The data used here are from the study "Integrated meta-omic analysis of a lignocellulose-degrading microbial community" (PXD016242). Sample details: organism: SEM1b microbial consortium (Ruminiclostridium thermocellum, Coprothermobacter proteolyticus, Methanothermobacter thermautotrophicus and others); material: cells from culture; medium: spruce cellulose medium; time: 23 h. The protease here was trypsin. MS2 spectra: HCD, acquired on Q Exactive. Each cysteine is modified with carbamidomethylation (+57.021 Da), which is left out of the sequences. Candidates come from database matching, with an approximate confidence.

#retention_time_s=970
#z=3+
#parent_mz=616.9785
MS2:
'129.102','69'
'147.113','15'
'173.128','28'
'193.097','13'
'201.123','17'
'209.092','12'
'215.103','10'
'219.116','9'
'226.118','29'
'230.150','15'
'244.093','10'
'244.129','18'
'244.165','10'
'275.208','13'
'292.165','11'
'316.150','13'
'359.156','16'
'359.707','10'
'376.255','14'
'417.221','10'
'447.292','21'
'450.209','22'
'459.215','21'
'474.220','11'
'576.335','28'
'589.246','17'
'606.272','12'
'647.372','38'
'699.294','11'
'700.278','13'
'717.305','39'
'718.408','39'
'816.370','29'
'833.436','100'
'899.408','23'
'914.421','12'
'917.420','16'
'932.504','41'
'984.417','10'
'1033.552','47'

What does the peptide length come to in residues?
Its length is 17 residues.

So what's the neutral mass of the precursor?
1847.914 Da; that is (m/z − 1.00728) times 3.

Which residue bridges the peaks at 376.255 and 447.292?
The peaks are 71.037 apart, matching alanine (A) with residue mass 71.037.

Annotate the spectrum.
m/z 147.113: y1 +K
m/z 275.208: y2 +K
m/z 376.255: y3 +T
m/z 447.292: y4 +A
m/z 576.335: y5 +E
m/z 647.372: y6 +A
m/z 718.408: y7 +A
m/z 359.707: y7 2+
m/z 833.436: y8 +D
m/z 417.221: y8 2+
m/z 932.504: y9 +V
m/z 1033.552: y10 +T
m/z 244.129: b2 +DK
m/z 474.220: b4 +TE
m/z 589.246: b5 +D
m/z 717.305: b6 +Q
m/z 359.156: b6 2+
m/z 816.370: b7 +V
m/z 917.420: b8 +T
m/z 459.215: b8 2+
m/z 129.102: y1-H2O
m/z 226.118: b2-H2O
m/z 699.294: b6-H2O
m/z 700.278: b6-NH3
m/z 899.408: b8-H2O
m/z 450.209: b8-H2O 2+
m/z 173.128: VT-CO internal
m/z 201.123: VT internal
m/z 215.103: VD internal
m/z 230.150: KT internal
m/z 244.093: DQ internal
m/z 316.150: TVD internal

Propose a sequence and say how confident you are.
1) DKTEDQVTVDAAEATKK (prob. 0.99)

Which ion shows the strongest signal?
Peak at m/z 833.436, assigned y8: the last 8 residues (DAAEATKK), charge 1+.

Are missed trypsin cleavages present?
No cut occurred after K2 and K16, so the count is 2.

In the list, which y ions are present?
y1, y2, y3, y4, y5, y6, y7, y8, y9 and y10.